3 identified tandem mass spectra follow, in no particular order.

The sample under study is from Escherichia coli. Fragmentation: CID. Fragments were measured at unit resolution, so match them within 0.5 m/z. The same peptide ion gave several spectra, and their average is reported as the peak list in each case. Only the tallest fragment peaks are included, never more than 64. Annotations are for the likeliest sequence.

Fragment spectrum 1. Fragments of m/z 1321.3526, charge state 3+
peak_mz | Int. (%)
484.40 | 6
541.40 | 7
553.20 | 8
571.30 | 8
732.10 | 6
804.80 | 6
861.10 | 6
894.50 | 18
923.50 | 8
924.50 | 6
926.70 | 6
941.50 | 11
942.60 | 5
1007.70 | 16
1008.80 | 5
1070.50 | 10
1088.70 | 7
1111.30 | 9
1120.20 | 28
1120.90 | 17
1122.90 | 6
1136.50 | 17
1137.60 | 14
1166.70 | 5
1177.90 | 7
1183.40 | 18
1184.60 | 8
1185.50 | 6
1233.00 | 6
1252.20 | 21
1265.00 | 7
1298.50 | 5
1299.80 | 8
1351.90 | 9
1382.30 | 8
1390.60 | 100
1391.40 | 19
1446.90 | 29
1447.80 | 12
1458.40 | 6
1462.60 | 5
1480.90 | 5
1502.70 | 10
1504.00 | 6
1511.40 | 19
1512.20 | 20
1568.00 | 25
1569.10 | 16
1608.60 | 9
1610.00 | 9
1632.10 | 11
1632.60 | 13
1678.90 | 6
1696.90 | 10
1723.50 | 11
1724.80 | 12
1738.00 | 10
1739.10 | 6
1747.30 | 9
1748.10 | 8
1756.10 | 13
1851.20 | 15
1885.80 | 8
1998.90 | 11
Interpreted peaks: 553.20 b5-H2O, 571.30 b5, 894.50 y8, 923.50 b8-H2O, 941.50 b8, 942.60 b8 iso1, 1007.70 y9, 1008.80 y9 iso1, 1070.50 b9, 1111.30 y20-H2O++, 1120.20 y20++ or b30+++, 1136.50 y10, 1137.60 y10 iso1, 1166.70 b10-NH3, 1183.40 b10, 1184.60 b10 iso1, 1252.20 y33+++, 1298.50 y23++, 1351.90 y12, 1390.60 y25++, 1446.90 y26++, 1480.90 b13, 1511.40 y27++, 1568.00 y28++, 1608.60 y14 or b14, 1632.10 y29++, 1696.90 y30++, 1738.00 y15, 1739.10 y15 iso1, 1747.30 y31++, 1851.20 y16, 1885.80 b34-H2O++ or b34-NH3++, 1998.90 b18
Putative peptide: Q[Gln->pyro-Glu]PNFTEKLELPSLQDFGALLEEQSKEISTTIAFVR (99%)
Modified residues: cyclisation to pyroglutamate on Q1 | Molecular formula: C179H281N43O58 | Bond coverage: 17 of 34

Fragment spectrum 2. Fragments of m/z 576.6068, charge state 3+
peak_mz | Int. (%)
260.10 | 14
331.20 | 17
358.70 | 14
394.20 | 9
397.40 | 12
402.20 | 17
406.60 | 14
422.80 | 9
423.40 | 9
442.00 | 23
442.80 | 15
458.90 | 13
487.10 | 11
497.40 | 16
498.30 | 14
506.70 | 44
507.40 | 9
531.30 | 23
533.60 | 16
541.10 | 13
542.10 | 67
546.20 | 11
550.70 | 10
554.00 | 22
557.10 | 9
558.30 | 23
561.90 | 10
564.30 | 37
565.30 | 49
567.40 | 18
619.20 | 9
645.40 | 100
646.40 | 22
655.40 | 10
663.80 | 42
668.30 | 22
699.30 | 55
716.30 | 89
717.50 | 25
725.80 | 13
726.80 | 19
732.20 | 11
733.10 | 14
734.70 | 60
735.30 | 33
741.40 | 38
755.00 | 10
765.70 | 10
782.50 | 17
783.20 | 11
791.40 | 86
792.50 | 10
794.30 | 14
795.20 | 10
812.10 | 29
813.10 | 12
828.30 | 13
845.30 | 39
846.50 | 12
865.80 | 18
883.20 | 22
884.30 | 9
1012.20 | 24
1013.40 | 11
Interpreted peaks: 260.10 y2, 331.20 y3, 358.70 y7++, 394.20 b3, 402.20 y4, 423.40 y8++, 442.00 b8++, 458.90 y9++, 487.10 y10++, 506.70 b9++, 531.30 y5, 542.10 b10++, 554.00 b4, 645.40 y6, 646.40 y6 iso1, 663.80 b12++, 668.30 b5 or y13++, 699.30 b13++, 716.30 y7, 734.70 b14++, 741.40 y14++, 791.40 b15++, 794.30 b7-H2O, 812.10 b7, 813.10 b7 iso1, 845.30 y8, 883.20 b8, 884.30 b8 iso1, 1012.20 b9
Putative peptide: VFFC[Carbamidomethyl]NSGAEANEAALK (99%)
Modified residues: carbamidomethylation on C4 | Molecular formula: C75H114N20O25S | Bond coverage: 13 of 15

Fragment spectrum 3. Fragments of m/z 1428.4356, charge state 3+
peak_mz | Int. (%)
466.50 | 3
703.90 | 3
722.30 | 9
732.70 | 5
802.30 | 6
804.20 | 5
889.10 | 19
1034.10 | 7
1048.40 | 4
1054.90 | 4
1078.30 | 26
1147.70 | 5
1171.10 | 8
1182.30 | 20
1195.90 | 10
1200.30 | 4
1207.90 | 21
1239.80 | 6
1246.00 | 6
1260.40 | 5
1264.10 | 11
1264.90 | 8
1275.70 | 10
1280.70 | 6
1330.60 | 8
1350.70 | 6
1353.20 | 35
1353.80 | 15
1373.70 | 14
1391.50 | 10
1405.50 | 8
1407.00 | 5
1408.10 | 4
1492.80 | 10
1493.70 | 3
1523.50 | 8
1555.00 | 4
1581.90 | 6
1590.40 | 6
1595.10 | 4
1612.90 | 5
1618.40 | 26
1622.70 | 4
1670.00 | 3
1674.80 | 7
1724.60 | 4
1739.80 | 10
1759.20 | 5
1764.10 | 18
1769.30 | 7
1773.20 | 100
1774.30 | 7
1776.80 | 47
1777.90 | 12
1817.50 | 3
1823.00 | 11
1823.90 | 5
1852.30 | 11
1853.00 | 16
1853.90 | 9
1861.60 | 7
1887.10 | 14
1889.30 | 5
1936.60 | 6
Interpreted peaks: 466.50 y8++, 722.30 b7-NH3 or b15++, 802.30 y7, 889.10 y16++, 1048.40 b10, 1182.30 y34+++, 1195.90 b24-H2O++, 1207.90 y22++, 1264.10 y23++, 1353.20 y39+++, 1492.80 y28++, 1523.50 y13, 1612.90 b32++, 1618.40 y31++, 1622.70 y14, 1674.80 y32++, 1724.60 y33++, 1739.80 b18-NH3, 1764.10 y34-H2O++, 1773.20 y34++, 1776.80 y16, 1777.90 y16 iso1, 1817.50 b36-H2O++, 1823.00 y35++, 1853.00 b19-NH3, 1853.90 b19-NH3 iso1, 1887.10 y36++, 1936.60 y37++
Putative peptide: QPGEVEVPVIGGHSGVTILPLLSQVPGVSFTEQEVADLTKR (90%)
Modified residues: none | Molecular formula: C191H312N50O61 | Bond coverage: 17 of 40